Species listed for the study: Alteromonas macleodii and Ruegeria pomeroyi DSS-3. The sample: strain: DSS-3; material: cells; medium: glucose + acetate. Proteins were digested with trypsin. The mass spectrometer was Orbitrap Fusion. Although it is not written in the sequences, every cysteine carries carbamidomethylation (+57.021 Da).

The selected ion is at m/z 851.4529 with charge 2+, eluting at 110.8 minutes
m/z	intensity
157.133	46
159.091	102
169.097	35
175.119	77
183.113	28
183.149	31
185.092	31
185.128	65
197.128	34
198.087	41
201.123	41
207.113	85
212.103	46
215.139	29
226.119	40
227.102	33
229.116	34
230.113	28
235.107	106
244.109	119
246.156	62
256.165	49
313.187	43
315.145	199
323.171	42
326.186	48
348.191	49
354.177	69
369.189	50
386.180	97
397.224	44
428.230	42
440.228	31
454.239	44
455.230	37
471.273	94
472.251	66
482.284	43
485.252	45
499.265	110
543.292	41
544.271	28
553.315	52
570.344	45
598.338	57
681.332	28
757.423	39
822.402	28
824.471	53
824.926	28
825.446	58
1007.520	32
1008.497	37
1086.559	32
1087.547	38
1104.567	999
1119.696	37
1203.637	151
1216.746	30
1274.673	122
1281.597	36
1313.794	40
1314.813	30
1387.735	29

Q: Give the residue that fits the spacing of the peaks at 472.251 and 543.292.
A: A gap of 71.041 fits alanine (A), residue mass 71.037.

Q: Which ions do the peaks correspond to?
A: 1104.567 [y10], 315.145 [b3], 1203.637 [y11], 1274.673 [y12], 244.109 [b2], 499.265 [b5], 159.091 [imm. W], 471.273 [a5], 175.119 [y1], 472.251 [y4], 185.128 [int(AL)], 246.156 [y2], 598.338 [b6], 256.165 [int(ALA)], 157.133 [int(AL-CO)], 454.239 [y4-H2O], 428.230 [b4], 543.292 [y5], 757.423 [y7], 1087.547 [y10-NH3], 455.230 [y4-NH3], 169.097 [int(AP)], 197.128 [int(VP)], 227.102 [int(PE)], 1007.520 [y9], 1086.559 [y10-H2O], 185.092 [int(PS)], 215.139 [int(TL)], 544.271 [y10-NH3²⁺]

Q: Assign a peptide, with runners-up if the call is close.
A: GWALAVPSYTLAPEAR [99%]

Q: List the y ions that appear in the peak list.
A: y1, y2, y4, y5, y7, y9, y10, y11 and y12.

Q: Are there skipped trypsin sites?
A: Zero.